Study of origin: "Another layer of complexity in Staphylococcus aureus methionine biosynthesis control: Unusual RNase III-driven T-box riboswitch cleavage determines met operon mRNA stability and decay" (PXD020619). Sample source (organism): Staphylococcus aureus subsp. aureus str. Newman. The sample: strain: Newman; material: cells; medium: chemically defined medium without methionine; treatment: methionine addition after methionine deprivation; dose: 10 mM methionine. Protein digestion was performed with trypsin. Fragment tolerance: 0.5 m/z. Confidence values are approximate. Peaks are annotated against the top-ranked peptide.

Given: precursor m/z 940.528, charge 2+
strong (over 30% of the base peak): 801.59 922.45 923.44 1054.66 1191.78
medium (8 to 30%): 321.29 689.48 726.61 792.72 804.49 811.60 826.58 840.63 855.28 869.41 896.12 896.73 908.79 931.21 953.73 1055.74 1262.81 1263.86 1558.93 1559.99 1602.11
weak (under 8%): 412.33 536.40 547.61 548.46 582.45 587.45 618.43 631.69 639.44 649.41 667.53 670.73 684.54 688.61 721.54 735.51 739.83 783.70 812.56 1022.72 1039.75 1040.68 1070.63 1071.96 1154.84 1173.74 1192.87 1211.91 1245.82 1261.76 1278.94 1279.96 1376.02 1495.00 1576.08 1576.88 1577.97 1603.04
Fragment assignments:
* 412.33 = y4
* 582.45 = y6 +GL
* 726.61 = y8 +GS
* 840.63 = y9 +N
* 953.73 = y10 +L
* 1054.66 = y11 +T
* 1191.78 = y12 +H
* 1262.81 = y13 +A
* 1376.02 = y14 +L
* 688.61 = y14++
* 1602.11 = y16 +PE
* 801.59 = y16++
* 869.41 = y17++ +K[Label:13C(6)15N(2)]
* 618.43 = b6
* 689.48 = b7 +A
* 826.58 = b8 +H
* 1040.68 = b10 +TL
* 1154.84 = b11 +N
* 1211.91 = b12 +G
* 1173.74 = y12-H2O
* 587.45 = y12-H2O++
* 1245.82 = y13-NH3
* 792.72 = y16-H2O++
* 896.12 = y18-H2O++
* 1022.72 = b10-H2O
* 1055.74 = y11 isotope
* 1192.87 = y12 isotope
* 1263.86 = y13 isotope
* 1603.04 = y16 isotope
Putative peptide: AAK[Label:13C(6)15N(2)]PELAHTLNGSGLAVGR[Label:13C(6)15N(4)]
Assignment confidence: near certain, 99%
Elemental formula: C68[13C]12H136N20[15N]6O25; Theoretical neutral mass: 1879.0395 Da; Matched intensity: 57%; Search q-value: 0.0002; Protein match: Serine--tRNA ligase (serS, A6QD48); Protein positions: 373-391; Species: Staphylococcus aureus; Measured neutral mass: 1879.041 Da